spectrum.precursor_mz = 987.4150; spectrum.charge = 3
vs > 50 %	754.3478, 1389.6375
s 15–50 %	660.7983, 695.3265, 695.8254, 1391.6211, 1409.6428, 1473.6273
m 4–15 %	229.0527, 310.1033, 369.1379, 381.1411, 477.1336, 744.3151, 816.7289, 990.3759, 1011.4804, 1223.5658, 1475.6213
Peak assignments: 695.3265 is y13-H3PO4++; 695.8254 is y13-H3PO4++ 13C; 744.3151 is y13++; 754.3478 is y6; 990.3759 is b8-H2O; 1011.4804 is y9; 1223.5658 is y11; 1389.6375 is y13-H3PO4; 1473.6273 is b13
Ranking:
1. EM[+15.9949]SYQHSEPSPALPS[+79.9663]PDASVPSEHER (uncertain, 60%)
2. another sequence or form (uncertain, 40%)

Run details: The sample is from Caenorhabditis elegans. The study asks how C. elegans encodes a learned salt concentration, and seeks neuronal targets of the kinase PKC-1. Neuron-specific proteins were biotinylated by pan-neuronal TurboID and enriched with streptavidin. Total and phosphopeptide profiles were then compared between pkc-1 loss-of-function mutants and worms expressing gain-of-function pkc-1 pan-neuronally, in triplicate. Sample details: material: whole animals, neuronal proteins labelled by TurboID; genotype: pan-neuronal pkc-1(A160E) gain of function; pan-neuronal TurboID; time: young adult; extract: streptavidin-enriched proteins, phosphopeptides. The digest was prepared with trypsin. The instrument was Q Exactive HF, and the fragmentation method was HCD.